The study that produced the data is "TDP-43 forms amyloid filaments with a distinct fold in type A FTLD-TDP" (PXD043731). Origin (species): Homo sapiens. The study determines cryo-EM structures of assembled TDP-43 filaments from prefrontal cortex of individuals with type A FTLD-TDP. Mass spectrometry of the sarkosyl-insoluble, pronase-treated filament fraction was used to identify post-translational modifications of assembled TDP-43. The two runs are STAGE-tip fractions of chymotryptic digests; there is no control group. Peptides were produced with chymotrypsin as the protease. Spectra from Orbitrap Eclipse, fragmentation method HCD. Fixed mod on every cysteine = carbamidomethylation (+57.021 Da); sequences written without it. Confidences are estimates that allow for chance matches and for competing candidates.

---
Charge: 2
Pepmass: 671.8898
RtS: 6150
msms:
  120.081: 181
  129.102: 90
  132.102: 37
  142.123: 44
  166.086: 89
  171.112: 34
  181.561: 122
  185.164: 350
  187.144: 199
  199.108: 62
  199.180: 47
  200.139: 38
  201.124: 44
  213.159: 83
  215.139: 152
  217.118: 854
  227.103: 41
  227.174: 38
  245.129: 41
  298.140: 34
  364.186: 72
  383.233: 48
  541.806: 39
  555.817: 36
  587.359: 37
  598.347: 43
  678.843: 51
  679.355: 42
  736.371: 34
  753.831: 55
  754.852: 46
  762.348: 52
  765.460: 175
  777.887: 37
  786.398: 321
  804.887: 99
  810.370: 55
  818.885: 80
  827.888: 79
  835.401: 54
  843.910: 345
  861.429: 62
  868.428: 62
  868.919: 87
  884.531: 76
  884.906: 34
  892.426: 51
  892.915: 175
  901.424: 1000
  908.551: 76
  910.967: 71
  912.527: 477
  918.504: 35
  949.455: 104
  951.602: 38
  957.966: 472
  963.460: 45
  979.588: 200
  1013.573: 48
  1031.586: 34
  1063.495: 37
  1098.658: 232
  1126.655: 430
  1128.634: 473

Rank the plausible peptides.
ITPLDRLVAFPT (99%)

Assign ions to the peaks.
m/z 120.081: imm F
m/z 187.144: a2
m/z 199.108: y2-H2O
m/z 215.139: b2
m/z 217.118: y2
m/z 364.186: y3
m/z 555.817: y10-H2O++
m/z 908.551: b8
m/z 918.504: y8
m/z 951.602: a9
m/z 979.588: b9
m/z 1013.573: y9-H2O
m/z 1031.586: y9
m/z 1098.658: a10
m/z 1126.655: b10
m/z 1128.634: y10

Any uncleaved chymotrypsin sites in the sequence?
Yes, 2: after L4 and L7.

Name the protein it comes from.
Guided entry of tail-anchored proteins factor 1 (GET1, O00258), residues 136 to 147.